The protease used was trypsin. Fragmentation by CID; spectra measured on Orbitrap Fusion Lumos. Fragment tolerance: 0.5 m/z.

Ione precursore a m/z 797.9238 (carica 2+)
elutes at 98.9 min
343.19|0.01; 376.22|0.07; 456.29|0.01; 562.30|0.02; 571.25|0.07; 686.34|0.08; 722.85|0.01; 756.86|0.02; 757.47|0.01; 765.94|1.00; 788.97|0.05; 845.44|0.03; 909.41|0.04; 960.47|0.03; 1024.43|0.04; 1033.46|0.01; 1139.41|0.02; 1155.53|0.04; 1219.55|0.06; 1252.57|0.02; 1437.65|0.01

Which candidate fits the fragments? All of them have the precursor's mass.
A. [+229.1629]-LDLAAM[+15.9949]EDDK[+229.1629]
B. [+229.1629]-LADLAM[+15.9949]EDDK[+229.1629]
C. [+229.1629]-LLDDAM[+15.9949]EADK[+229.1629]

C, peptide [+229.1629]-LLDDAM[+15.9949]EADK[+229.1629]. The b and y ion matches total 6 for A, 4 for B and 13 for C.

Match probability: 99%
Peak assignments: [(343.19, "b1"), (376.22, "y1"), (456.29, "b2"), (562.30, "y3"), (571.25, "b3"), (686.34, "b4"), (757.47, "b5"), (788.97, "p-H2O 2+"), (909.41, "y6"), (1024.43, "y7"), (1033.46, "b7"), (1219.55, "b9"), (1252.57, "y9")]